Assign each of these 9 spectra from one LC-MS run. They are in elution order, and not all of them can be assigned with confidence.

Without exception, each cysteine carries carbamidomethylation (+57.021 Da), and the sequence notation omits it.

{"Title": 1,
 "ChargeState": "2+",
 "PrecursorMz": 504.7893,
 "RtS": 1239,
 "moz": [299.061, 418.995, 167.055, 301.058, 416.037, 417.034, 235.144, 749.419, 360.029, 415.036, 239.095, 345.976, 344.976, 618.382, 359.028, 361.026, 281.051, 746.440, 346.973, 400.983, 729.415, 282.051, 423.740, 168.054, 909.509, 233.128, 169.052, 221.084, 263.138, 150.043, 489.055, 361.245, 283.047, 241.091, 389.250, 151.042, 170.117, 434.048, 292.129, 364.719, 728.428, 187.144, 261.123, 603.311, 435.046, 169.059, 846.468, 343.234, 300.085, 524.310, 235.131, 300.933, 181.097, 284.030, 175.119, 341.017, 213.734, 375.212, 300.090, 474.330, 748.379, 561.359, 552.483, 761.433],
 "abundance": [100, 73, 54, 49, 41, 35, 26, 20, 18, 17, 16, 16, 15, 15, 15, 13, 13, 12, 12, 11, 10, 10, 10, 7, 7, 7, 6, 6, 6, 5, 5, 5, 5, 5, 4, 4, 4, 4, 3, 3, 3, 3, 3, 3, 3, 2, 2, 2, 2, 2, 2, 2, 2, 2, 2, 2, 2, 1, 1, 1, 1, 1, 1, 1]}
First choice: VYQGSLK[+86.0368]K - 40%
Peak identities: 361.245 y2; 474.330 y3; 561.359 y4; 618.382 y5; 746.440 y6; 909.509 y7; 263.138 b2; 343.234 y2-H2O; 728.428 y6-H2O; 729.415 y6-NH3; 364.719 y6-H2O^2; 235.144 a2

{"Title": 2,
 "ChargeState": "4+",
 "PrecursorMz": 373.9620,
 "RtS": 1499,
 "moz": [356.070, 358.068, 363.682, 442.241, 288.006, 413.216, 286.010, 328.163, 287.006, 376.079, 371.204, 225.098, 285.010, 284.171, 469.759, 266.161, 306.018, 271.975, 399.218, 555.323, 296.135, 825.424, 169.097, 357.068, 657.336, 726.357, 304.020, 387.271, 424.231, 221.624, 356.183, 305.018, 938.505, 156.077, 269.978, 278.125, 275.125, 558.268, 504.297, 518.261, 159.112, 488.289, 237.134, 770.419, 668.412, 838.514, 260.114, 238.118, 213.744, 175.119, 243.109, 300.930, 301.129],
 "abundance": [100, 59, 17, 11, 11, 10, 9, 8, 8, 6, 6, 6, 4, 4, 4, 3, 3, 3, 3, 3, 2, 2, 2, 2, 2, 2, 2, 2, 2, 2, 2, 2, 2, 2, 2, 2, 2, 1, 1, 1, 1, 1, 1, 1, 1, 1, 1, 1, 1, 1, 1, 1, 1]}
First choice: PASVYHAVLLASHK - 99%
Theoretical neutral mass: 1491.8198 Da
Precursor error: -0.6 ppm
Peak identities: 284.171 y2; 371.204 y3; 442.241 y4; 221.624 y4^2; 555.323 y5; 668.412 y6; 838.514 y8; 488.289 y9^2; 169.097 b2; 518.261 b5; 328.163 b6^2; 726.357 b7; 363.682 b7^2; 825.424 b8; 413.216 b8^2; 938.505 b9; 469.759 b9^2; 266.161 y2-H2O; 424.231 y4-H2O; 238.118 b3-H2O; 278.125 internal ASH-H2O; 296.135 internal ASH

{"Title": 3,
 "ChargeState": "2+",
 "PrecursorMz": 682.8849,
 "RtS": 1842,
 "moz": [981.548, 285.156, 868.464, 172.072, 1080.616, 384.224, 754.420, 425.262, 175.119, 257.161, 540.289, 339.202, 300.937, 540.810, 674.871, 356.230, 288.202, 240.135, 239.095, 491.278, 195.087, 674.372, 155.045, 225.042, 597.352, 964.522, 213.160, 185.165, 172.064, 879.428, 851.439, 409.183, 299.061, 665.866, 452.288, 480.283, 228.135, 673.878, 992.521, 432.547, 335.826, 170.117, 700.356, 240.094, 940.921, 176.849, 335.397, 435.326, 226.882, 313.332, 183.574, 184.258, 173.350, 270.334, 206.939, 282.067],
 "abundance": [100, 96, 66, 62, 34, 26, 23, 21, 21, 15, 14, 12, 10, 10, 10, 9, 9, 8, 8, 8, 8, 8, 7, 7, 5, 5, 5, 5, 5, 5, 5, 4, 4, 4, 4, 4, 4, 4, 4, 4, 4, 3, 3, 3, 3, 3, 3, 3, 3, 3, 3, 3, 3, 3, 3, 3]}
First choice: GNLVLNK[+86.0368]DHIR - 90%
Theoretical neutral mass: 1363.7572 Da
Precursor error: -1.4 ppm
Peak identities: 175.119 y1; 288.202 y2; 425.262 y3; 540.289 y4; 754.420 y5; 868.464 y6; 981.548 y7; 491.278 y7^2; 1080.616 y8; 540.810 y8^2; 597.352 y9^2; 172.072 b2; 285.156 b3; 384.224 b4; 851.439 y6-NH3; 964.522 y7-NH3; 155.045 b2-NH3; 480.283 b5-NH3; 257.161 a3; 356.230 a4; 673.878 parent-H2O^2; 674.372 parent-NH3^2; 185.165 internal LV-CO; 213.160 internal LV; 228.135 internal NL; 674.871 parent-NH3^2+i

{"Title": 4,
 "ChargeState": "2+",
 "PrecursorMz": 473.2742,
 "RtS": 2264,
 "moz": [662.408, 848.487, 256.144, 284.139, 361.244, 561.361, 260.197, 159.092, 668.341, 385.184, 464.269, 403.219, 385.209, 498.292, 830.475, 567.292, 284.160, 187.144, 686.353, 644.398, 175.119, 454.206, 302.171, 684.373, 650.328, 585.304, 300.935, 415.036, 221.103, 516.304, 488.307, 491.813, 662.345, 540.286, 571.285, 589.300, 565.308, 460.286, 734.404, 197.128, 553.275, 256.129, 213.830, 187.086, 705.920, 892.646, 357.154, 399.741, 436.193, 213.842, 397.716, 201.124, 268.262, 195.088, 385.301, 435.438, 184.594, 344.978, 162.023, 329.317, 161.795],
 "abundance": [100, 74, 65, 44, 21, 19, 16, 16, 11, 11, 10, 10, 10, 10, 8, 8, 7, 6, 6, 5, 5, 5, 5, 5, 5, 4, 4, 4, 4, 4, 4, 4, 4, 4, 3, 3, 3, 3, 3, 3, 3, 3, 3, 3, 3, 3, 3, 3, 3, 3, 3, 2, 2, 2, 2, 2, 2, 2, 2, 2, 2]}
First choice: PWTSITIK - 98%
Theoretical neutral mass: 944.5331 Da
Precursor error: +0.8 ppm
Peak identities: 260.197 y2; 361.244 y3; 561.361 y5; 662.408 y6; 848.487 y7; 284.139 b2; 385.184 b3; 585.304 b5; 686.353 b6; 644.398 y6-H2O; 830.475 y7-H2O; 454.206 b4-H2O; 567.292 b5-H2O; 668.341 b6-H2O; 256.144 a2; 464.269 parent-H2O^2; 201.124 internal SI; 284.160 internal TSI-H2O; 302.171 internal TSI; 403.219 internal TSIT; 159.092 Imm-W

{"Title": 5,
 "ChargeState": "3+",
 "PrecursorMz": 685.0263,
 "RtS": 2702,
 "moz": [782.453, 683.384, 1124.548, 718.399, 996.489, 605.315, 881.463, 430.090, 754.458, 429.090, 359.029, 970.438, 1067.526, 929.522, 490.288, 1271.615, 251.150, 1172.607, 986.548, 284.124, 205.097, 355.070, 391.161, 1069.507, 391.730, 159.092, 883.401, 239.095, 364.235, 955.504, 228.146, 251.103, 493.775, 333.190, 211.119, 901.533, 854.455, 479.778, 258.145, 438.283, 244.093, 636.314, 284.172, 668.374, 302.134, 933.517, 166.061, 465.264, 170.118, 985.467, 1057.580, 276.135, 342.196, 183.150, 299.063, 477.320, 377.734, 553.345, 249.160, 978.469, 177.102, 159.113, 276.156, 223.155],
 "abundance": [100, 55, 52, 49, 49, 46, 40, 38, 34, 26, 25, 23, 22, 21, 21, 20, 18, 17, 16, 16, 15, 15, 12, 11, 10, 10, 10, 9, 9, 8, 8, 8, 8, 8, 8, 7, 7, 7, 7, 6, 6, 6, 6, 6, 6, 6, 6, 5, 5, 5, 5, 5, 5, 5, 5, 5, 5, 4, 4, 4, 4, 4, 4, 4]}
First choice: ARPITSGVFGADYLDK[+86.0368]EK - 90%
Theoretical neutral mass: 2052.0528 Da
Precursor error: +2.1 ppm
Peak identities: 276.156 y2; 490.288 y3; 605.315 y4; 718.399 y5; 881.463 y6; 996.489 y7; 1067.526 y8; 1124.548 y9; 1271.615 y10; 636.314 y10^2; 228.146 b2; 438.283 b4; 683.384 b7; 342.196 b7^2; 782.453 b8; 391.730 b8^2; 929.522 b9; 465.264 b9^2; 986.548 b10; 493.775 b10^2; 1057.580 b11; 1172.607 b12; 258.145 y2-H2O; 211.119 b2-NH3; 333.190 b7-H2O^2; 754.458 a8; 177.102 internal FG-CO; 205.097 internal FG; 244.093 internal GAD; 276.135 internal FGA; 391.161 internal FGAD

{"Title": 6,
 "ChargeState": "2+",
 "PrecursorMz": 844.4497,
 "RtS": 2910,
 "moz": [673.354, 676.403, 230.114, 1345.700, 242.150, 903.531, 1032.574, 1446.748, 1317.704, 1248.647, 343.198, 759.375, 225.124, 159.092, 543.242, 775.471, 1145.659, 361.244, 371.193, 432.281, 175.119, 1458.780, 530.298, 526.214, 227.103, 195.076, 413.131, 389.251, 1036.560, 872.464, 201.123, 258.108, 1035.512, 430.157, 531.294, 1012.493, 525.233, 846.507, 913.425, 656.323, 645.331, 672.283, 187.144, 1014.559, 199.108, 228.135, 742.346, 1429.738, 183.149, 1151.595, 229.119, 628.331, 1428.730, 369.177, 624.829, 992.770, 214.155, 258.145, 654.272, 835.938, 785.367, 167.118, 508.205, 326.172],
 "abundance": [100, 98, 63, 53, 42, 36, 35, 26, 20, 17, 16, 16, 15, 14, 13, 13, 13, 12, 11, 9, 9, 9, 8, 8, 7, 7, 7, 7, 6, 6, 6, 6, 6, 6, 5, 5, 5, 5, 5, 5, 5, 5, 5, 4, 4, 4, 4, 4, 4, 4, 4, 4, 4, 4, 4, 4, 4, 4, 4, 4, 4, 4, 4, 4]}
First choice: LQEGDIEGAVPFAK[+86.0368]K - 85%
Theoretical neutral mass: 1686.8829 Da
Precursor error: +1.2 ppm
Peak identities: 361.244 y2; 432.281 y3; 676.403 y5; 775.471 y6; 846.507 y7; 903.531 y8; 1032.574 y9; 1145.659 y10; 1317.704 y12; 1446.748 y13; 242.150 b2; 371.193 b3; 543.242 b5; 656.323 b6; 785.367 b7; 913.425 b9; 1012.493 b10; 1014.559 y9-H2O; 1428.730 y13-H2O; 225.124 b2-NH3; 525.233 b5-H2O; 526.214 b5-NH3; 214.155 a2; 343.198 a3; 628.331 a6; 835.938 parent-NH3^2; 201.123 internal DI-CO; 228.135 internal GAV; 229.119 internal DI; 230.114 internal QE-CO; 258.108 internal QE; 430.157 internal QEGD; 530.298 internal PFAK[+86.0368]; 1429.738 y13-H2O+i

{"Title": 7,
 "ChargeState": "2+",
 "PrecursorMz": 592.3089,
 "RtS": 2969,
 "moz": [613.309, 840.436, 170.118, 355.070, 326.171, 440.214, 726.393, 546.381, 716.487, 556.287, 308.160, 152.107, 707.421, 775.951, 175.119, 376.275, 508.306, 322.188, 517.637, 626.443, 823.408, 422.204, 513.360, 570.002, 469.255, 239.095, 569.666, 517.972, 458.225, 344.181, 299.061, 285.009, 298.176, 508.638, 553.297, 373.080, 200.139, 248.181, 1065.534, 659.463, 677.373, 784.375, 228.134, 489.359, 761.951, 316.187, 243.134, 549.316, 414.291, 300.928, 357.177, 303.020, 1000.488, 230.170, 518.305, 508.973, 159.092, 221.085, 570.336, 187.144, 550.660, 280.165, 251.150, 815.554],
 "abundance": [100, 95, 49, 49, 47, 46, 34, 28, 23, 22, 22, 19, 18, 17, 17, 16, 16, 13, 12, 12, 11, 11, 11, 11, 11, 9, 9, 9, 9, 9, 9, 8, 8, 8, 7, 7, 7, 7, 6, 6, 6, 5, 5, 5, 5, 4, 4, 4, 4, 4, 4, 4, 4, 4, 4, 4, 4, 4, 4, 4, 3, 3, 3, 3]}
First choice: EK[+86.0368]NLGSFFR - 90%
Theoretical neutral mass: 1182.6033 Da
Precursor error: -0.1 ppm
Peak identities: 175.119 y1; 322.188 y2; 469.255 y3; 556.287 y4; 613.309 y5; 726.393 y6; 840.436 y7; 344.181 b2; 458.225 b3; 823.408 y7-NH3; 326.171 b2-H2O; 440.214 b3-H2O; 553.297 b4-H2O; 316.187 a2; 200.139 internal NL-CO; 228.134 internal NL

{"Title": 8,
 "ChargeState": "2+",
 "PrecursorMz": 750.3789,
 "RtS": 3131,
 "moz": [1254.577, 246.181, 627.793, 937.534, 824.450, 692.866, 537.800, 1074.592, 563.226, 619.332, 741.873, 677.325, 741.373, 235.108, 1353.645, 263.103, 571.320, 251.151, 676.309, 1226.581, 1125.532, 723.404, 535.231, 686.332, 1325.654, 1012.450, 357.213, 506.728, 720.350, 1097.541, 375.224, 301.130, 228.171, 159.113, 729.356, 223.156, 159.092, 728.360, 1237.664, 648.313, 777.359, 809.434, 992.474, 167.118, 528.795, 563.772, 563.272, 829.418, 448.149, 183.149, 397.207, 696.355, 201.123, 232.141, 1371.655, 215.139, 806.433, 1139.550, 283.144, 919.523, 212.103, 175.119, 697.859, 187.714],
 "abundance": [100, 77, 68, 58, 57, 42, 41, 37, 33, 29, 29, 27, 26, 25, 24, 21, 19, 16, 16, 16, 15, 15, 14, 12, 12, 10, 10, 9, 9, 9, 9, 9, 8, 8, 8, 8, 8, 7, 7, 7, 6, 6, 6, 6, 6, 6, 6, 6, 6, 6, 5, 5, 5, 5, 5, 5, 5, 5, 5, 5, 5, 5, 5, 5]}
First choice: no reliable match

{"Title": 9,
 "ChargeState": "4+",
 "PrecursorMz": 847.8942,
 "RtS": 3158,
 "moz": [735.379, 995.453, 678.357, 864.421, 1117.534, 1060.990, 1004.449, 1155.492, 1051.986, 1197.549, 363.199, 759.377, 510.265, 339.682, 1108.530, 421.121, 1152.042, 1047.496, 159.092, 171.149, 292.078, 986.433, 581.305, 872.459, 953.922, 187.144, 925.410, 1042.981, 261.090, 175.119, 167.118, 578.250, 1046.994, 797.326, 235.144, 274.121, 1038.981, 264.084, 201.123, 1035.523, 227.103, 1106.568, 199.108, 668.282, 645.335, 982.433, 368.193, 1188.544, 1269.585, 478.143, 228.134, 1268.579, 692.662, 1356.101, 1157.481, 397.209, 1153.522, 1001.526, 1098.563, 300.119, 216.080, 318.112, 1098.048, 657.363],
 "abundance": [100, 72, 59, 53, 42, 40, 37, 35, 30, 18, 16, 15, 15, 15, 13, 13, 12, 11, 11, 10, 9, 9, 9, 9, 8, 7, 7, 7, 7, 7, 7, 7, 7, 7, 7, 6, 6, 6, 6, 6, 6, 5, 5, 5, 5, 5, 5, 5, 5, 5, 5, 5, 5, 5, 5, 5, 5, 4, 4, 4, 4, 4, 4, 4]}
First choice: ECGHALEGEGIVMHDK[+86.0368]GTIICMEGPAFSTR - 80%
Peak identities: 175.119 y1; 363.199 y3; 510.265 y4; 581.305 y5; 678.357 y6; 339.682 y6^2; 735.379 y7; 368.193 y7^2; 864.421 y8; 995.453 y9; 1155.492 y10; 578.250 y10^2; 1268.579 y11; 668.282 b6; 797.326 b7; 925.410 b16^2; 953.922 b17^2; 1004.449 b18^2; 1060.990 b19^2; 1117.534 b20^2; 1197.549 b21^2; 1356.101 b24^2; 1051.986 b19-H2O^2; 1108.530 b20-H2O^2; 1188.544 b21-H2O^2; 261.090 internal ME; 264.084 internal CM-CO; 274.121 internal IC; 292.078 internal CM; 318.112 internal MEG; 421.121 internal CME; 478.143 internal CMEG; 1269.585 y11+i

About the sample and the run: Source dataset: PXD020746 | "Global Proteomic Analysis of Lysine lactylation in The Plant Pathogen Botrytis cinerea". Mycelia grown in YEPD, lysed in urea buffer, TCA/acetone precipitated, trypsin digested, high-pH reverse-phase fractionated, anti-lactyllysine immunoaffinity enriched; nanoLC C18 reversed-phase, Q Exactive Orbitrap data-dependent MS/MS. For digestion, trypsin was used. Fragmentation: HCD; instrument: Q Exactive HF.